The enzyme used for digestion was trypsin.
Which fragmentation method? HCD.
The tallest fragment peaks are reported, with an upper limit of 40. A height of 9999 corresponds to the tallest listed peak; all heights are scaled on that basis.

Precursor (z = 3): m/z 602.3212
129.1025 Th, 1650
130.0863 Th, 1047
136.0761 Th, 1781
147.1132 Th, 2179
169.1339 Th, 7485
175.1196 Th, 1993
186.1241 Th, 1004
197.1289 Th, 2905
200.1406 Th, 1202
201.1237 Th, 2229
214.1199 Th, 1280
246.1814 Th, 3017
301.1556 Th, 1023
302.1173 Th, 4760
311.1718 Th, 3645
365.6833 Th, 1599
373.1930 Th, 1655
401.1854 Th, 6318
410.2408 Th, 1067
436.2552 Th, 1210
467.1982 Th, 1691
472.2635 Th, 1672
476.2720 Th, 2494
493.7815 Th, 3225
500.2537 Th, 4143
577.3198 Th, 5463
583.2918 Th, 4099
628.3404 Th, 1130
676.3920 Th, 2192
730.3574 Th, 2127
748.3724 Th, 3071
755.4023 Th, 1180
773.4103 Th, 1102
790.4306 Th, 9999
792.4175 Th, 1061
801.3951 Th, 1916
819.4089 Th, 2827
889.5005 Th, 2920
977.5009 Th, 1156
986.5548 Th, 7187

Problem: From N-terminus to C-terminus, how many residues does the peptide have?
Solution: 17 residues.

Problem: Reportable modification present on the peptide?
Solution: Yes, the peptide has oxidation on M3.

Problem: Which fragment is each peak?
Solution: 129.1025 [y1-H2O]; 130.0863 [y1-NH3]; 147.1132 [y1]; 169.1339 [internal PV-CO]; 186.1241 [internal VN-CO]; 197.1289 [internal PV]; 201.1237 [internal VT]; 214.1199 [internal VN]; 246.1814 [y2]; 302.1173 [b3]; 311.1718 [internal PVN]; 373.1930 [a4]; 401.1854 [b4]; 410.2408 [internal PVNV]; 436.2552 [b5-CH4SO]; 476.2720 [y4]; 493.7815 [y9++]; 500.2537 [b5]; 577.3198 [y5]; 583.2918 [b6-H2O]; 676.3920 [y6]; 730.3574 [b7-H2O]; 748.3724 [b7]; 773.4103 [y7-NH3]; 790.4306 [y7]; 801.3951 [b8-H2O]; 819.4089 [b8]; 889.5005 [y8]; 986.5548 [y9]

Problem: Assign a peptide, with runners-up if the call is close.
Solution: PGM(+15.99)VVTFAPVNVTTEVK
Estimated confidence: good, 90%
Alternative assignments: P(+15.99)GMVVTFAPVNVTTEVK [speculative, 10%]
Too few site-determining ions to place the modification firmly.

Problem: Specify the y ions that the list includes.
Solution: y1, y2, y4, y5, y6, y7, y8 and y9.

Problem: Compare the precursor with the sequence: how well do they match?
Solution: The m/z calculates to 602.3220, so the error is -1.3 ppm.